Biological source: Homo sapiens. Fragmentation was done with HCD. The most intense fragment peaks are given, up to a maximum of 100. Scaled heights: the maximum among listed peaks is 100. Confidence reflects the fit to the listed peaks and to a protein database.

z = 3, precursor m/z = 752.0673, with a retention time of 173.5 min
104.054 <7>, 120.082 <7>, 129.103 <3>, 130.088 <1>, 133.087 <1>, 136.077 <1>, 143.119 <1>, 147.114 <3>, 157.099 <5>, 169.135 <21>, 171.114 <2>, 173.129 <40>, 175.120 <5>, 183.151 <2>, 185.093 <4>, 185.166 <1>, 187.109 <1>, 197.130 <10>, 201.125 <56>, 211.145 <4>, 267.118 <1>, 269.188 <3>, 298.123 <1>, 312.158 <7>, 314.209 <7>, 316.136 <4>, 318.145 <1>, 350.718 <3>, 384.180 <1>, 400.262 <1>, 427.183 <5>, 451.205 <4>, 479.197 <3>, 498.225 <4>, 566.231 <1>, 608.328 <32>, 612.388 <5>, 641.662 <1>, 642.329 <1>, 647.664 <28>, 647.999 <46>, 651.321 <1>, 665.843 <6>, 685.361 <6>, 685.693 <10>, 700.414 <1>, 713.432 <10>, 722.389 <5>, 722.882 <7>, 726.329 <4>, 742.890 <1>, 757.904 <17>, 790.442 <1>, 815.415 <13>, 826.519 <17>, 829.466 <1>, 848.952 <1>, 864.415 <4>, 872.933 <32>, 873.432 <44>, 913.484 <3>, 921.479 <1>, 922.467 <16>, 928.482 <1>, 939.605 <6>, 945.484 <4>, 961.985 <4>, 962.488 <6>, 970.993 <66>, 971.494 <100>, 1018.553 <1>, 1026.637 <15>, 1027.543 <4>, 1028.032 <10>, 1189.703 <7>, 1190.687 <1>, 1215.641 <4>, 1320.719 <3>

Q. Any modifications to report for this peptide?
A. Yes; deamidation on N10.

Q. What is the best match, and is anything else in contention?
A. SLLPVDDAIN(+0.98)GLSEEQRQLR
Probability: 99%

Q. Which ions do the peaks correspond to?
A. {"GL-CO internal": 143.119, "PV-CO internal": 169.135, "GL internal": 171.114, "a2": 173.129, "y1": 175.120, "LP-CO internal": 183.151, "PV internal": 197.130, "b2": 201.125, "LP internal": 211.145, "PVD internal": 312.158, "b3": 314.209, "y5²⁺": 350.718, "PVDD internal": 427.183, "PVDDA internal": 498.225, "y10²⁺": 608.328, "y17³⁺": 647.664, "y17³⁺ iso1": 647.999, "y11²⁺": 665.843, "y18³⁺": 685.361, "y18³⁺ iso1": 685.693, "y12²⁺": 722.389, "y13²⁺": 757.904, "y14²⁺": 815.415, "y6": 829.466, "y15-NH3²⁺": 864.415, "y15²⁺": 872.933, "y15²⁺ iso1": 873.432, "y16²⁺": 922.467, "y17-H2O²⁺": 961.985, "y17-NH3²⁺": 962.488, "y17²⁺": 970.993, "y17²⁺ iso1": 971.494, "y18²⁺": 1027.543, "y10": 1215.641}